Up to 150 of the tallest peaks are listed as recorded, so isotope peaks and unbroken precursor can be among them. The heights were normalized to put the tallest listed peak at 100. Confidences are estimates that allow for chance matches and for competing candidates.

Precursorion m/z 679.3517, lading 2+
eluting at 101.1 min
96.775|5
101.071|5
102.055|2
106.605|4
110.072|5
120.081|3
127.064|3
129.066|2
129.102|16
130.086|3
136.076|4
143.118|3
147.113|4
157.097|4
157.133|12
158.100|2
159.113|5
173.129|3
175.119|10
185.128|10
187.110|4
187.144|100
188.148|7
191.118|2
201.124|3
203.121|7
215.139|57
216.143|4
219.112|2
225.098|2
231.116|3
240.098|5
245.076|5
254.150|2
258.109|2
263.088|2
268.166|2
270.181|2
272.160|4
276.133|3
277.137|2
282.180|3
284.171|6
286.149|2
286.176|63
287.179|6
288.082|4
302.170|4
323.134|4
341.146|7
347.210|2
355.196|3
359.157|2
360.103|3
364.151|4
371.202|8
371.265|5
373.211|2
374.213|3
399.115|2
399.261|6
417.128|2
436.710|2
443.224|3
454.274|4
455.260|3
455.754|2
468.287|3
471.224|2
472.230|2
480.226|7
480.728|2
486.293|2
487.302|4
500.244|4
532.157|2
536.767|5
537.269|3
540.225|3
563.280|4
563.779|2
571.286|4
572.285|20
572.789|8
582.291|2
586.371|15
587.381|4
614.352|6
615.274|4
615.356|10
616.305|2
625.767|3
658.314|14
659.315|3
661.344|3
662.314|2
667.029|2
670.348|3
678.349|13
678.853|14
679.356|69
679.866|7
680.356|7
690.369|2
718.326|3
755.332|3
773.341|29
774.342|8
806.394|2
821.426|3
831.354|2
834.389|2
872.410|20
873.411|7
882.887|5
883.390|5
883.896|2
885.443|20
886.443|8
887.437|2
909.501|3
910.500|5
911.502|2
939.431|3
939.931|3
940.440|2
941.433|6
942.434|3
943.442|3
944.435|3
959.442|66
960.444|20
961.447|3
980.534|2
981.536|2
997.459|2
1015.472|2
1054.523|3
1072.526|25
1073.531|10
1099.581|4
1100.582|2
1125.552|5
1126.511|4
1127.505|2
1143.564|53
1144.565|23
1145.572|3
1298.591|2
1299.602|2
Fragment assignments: 147.113 -> y1 +K; 284.171 -> y2 +H; 371.202 -> y3 +S; 500.244 -> y4 +E; 571.286 -> y5 +A; 658.314 -> y6 +S; 773.341 -> y7 +D; 872.410 -> y8 +V; 436.710 -> y8(2+); 959.442 -> y9 +S; 480.226 -> y9(2+); 1072.526 -> y10 +L; 536.767 -> y10(2+); 1143.564 -> y11 +A; 572.285 -> y11(2+); 215.139 -> b2 +TI; 286.176 -> b3 +A; 399.261 -> b4 +L; 486.293 -> b5 +S; 129.102 -> y1-H2O; 130.086 -> y1-NH3; 755.332 -> y7-H2O; 941.433 -> y9-H2O; 471.224 -> y9-H2O(2+); 1054.523 -> y10-H2O; 1125.552 -> y11-H2O; 563.280 -> y11-H2O(2+); 268.166 -> b3-H2O; 468.287 -> b5-H2O; 187.144 -> a2; 371.265 -> a4; 670.348 -> precursor-H2O(2+); 679.356 -> precursor(2+); 157.133 -> internal IA-CO; 159.113 -> internal SV-CO; 173.129 -> internal LS-CO; 185.128 -> internal IA; 187.110 -> internal SV; 201.124 -> internal LS; 225.098 -> internal SH; 254.150 -> internal ALS-H2O; 272.160 -> internal ALS; 102.055 -> Imm-E; 110.072 -> Imm-H; 188.148 -> a2 isotope; 216.143 -> b2 isotope; 287.179 -> b3 isotope; 480.728 -> y9(2+) isotope; 537.269 -> y10(2+) isotope; 563.779 -> y11-H2O(2+) isotope; 572.789 -> y11(2+) isotope; 659.315 -> y6 isotope; 774.342 -> y7 isotope; 873.411 -> y8 isotope; 942.434 -> y9-H2O isotope; 943.442 -> y9-H2O 2nd isotope; 960.444 -> y9 isotope; 961.447 -> y9 2nd isotope; 1073.531 -> y10 isotope; 1144.565 -> y11 isotope; 1145.572 -> y11 2nd isotope
Best match: TIALSVDSAESHK [firm, 99%]
Modifications: none; Calculated monoisotopic mass: 1356.6885 Da; Mass error: +0.2 ppm; Matched intensity: 70%; Bond coverage: 11 of 12; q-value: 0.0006; Measured neutral mass: 1356.689 Da; Order not fixed by the main ion series: T1-I2

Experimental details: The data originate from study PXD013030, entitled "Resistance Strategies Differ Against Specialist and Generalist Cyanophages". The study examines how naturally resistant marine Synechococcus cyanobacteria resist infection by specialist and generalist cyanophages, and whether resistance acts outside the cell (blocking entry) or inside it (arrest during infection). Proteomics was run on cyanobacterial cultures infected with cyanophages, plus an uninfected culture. The digestion used trypsin. Mass spectrometer: Q Exactive. Fragmentation method: HCD.